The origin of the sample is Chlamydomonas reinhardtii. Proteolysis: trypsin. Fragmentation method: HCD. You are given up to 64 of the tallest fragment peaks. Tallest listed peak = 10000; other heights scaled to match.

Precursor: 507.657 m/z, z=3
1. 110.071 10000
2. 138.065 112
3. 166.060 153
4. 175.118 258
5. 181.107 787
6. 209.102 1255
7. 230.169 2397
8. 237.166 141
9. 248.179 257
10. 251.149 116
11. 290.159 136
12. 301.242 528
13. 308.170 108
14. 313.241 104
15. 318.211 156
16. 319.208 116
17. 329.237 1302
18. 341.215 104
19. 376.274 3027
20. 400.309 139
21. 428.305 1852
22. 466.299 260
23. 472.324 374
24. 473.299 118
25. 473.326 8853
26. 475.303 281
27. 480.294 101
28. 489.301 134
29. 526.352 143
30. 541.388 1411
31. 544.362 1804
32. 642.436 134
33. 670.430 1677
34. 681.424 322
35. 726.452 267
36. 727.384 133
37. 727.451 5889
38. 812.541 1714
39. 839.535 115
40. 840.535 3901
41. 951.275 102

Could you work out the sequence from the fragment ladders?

Precursor at m/z 507.657 and 3+, hence neutral mass 1519.949 Da.

From the C-terminus, the y series, with water plus one proton (19.018) as its origin:
y1 376.274: +357.256 = K(+229.16)
y2 473.326: +97.052 = P
y3 544.362: +71.036 = A
y4 681.424: +137.062 = H
Delta mass, final y ion to intact peptide (MH+): 839.53 = an unread stretch

Beginning at a proton (1.007), read the b ions from the N-terminus:
b1 329.237: +328.230 = V with the terminal +229.16
b2 428.305: +99.068 = V
b3 541.388: +113.083 = L/I
b4 670.430: +129.042 = E
b5 727.451: +57.021 = G
b6 840.535: +113.084 = L/I

Spectrum assigned to [TMT6plex]-VVLEGLHAPK[TMT6plex] (calc. 1519.949 Da). Caveat: nothing in these steps tells L from I.

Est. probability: 99%
Fragment ions: 110.071 is imm H; 473.326 is y(2); 727.451 is b(5); 840.535 is b(6); 376.274 is y(1); 230.169 is tag ion; 428.305 is b(2); 544.362 is y(3); 812.541 is a(6); 670.430 is b(4); 541.388 is b(3); 329.237 is b(1); 209.102 is HA internal; 181.107 is HA-CO internal; 301.242 is a(1); 681.424 is y(4); 526.352 is y(3)-H2O; 237.166 is y(2)(2+); 400.309 is a(2); 489.301 is b(7)(2+); 642.436 is a(4); 251.149 is LH internal; 308.170 is GLH internal; 341.215 is y(4)(2+); 480.294 is b(7)-H2O(2+)